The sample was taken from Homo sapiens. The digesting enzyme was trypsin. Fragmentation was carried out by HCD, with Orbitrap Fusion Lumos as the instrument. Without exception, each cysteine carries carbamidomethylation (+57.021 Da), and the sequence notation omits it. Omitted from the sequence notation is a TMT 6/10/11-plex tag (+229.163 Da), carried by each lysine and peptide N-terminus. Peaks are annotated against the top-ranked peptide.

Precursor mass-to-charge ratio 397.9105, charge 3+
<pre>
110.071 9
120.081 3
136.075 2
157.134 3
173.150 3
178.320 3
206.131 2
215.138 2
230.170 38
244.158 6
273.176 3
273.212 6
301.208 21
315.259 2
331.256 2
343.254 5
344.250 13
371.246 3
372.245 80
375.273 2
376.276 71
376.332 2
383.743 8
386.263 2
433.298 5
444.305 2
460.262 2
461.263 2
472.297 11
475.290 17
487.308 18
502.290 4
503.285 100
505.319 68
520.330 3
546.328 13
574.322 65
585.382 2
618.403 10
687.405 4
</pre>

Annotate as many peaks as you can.
whole tag at 230.170; y2-H2O++ at 244.158; a1 at 273.212; b1 at 301.208; a2 at 344.250; b2 at 372.245; y1 at 376.276; a3 at 475.290; y2-H2O at 487.308; b3 at 503.285; y2 at 505.319; a4 at 546.328; b4 at 574.322; y3 at 618.403; b5 at 687.405

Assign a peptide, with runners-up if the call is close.
AAMALEK
Chance of being right: 0.99

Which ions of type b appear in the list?
b1, b2, b3, b4 and b5.